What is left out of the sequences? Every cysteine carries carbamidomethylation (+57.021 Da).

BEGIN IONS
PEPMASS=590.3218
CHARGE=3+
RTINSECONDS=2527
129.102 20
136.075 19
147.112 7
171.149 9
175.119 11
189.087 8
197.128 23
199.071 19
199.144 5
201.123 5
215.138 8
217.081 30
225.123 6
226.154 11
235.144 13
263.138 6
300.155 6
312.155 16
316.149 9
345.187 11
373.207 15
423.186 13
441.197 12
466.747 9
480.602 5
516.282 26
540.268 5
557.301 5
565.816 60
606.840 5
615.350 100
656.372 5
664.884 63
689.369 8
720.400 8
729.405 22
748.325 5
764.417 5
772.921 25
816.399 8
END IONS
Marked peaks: 175.119: y1 +R, 689.369: y5, 345.187: y5++, 466.747: y7++ +KD, 516.282: y8++ +V, 565.816: y9++ +V, 615.350: y10++ +V, 664.884: y11++ +V, 729.405: y12++ +E, 772.921: y13++ +S, 225.123: b2 +(pyro)-QI, 312.155: b3 +S, 441.197: b4 +E, 540.268: b5 +V, 557.301: y9-NH3++, 606.840: y10-NH3++, 656.372: y11-NH3++, 423.186: b4-H2O, 197.128: a2, 171.149: int(VV-CO), 189.087: int(SE-CO), 199.071: int(SE-H2O), 199.144: int(VV), 201.123: int(IS), 217.081: int(SE), 316.149: int(SEV)
Potential peptides:
* (pyro)-QISEVVVVKDRETQR [high, 99%]
Formula: C75H129N23O26 | Precursor mass error: -2.5 ppm | Cleavages seen: 9 of 14 | Protein match: Cold-inducible RNA-binding protein (CIRBP, Q14011) | Residues: 31-45 | Organism: Homo sapiens | Measured neutral mass: 1767.944 Da

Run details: organism=Homo sapiens. The sample: clinical group: histologically normal; time: fetal; material: gut; extract: basic reversed-phase peptide fractionation; method: basic reversed-phase fractionation, LTQ Orbitrap Elite; fraction: 14. Fragmentation technique: HCD.